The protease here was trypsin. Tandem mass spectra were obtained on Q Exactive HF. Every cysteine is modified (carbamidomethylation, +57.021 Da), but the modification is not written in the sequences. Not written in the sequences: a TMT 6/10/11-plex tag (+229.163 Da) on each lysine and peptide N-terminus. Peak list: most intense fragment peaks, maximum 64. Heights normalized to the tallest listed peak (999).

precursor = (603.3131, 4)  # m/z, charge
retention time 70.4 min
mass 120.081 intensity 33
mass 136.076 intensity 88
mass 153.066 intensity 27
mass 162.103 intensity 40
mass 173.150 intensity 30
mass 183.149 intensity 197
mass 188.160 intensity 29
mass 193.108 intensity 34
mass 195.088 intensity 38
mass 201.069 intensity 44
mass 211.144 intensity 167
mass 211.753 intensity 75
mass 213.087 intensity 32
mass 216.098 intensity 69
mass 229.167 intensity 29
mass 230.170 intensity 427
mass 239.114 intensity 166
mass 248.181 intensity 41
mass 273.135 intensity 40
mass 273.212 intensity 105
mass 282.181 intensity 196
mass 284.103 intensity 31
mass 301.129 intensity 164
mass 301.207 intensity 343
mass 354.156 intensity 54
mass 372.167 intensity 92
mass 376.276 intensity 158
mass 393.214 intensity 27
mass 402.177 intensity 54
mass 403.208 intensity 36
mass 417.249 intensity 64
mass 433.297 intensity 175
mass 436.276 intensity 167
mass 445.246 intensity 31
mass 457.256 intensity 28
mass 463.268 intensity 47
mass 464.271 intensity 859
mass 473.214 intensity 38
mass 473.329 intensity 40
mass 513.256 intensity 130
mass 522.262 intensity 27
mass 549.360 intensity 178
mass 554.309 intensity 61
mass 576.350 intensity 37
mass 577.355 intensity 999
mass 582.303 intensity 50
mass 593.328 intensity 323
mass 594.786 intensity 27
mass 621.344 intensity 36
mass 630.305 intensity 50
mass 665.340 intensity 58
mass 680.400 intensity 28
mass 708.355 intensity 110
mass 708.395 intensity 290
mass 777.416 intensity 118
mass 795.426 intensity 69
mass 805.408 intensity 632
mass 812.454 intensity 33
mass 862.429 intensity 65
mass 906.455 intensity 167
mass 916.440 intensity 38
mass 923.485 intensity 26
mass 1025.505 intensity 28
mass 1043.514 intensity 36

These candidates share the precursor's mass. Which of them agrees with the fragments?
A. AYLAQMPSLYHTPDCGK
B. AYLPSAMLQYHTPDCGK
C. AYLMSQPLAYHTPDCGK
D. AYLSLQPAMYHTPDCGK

AYLMSQPLAYHTPDCGK (C). Matched b and y ions: 12 for A, 12 for B, 15 for C and 12 for D.

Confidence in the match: almost certain, 99%
Fragment ions: 577.355 b3, 464.271 b2, 805.408 y5, 230.170 whole tag, 301.207 b1, 593.328 y3, 708.395 b4, 183.149 internal PL-CO, 282.181 internal PLA, 549.360 a3, 433.297 y2, 211.144 internal PL, 436.276 a2, 906.455 y6, 239.114 internal HT, 301.129 internal YH, 376.276 y1, 513.256 y7-H2O(2+), 777.416 b5-H2O, 708.355 y4, 273.212 a1, 372.167 internal AYH, 136.076 immonium Y, 216.098 internal SQ, 795.426 b5, 402.177 internal YHT, 630.305 y9-H2O(2+), 582.303 internal PLAYH, 273.135 internal YH-CO, 473.214 internal AYHT, 1043.514 y7, 403.208 y5(2+), 213.087 internal PD, 445.246 internal PLAY, 1025.505 y7-H2O, 680.400 a4, 522.262 y7(2+), 594.786 y8-H2O(2+), 923.485 b6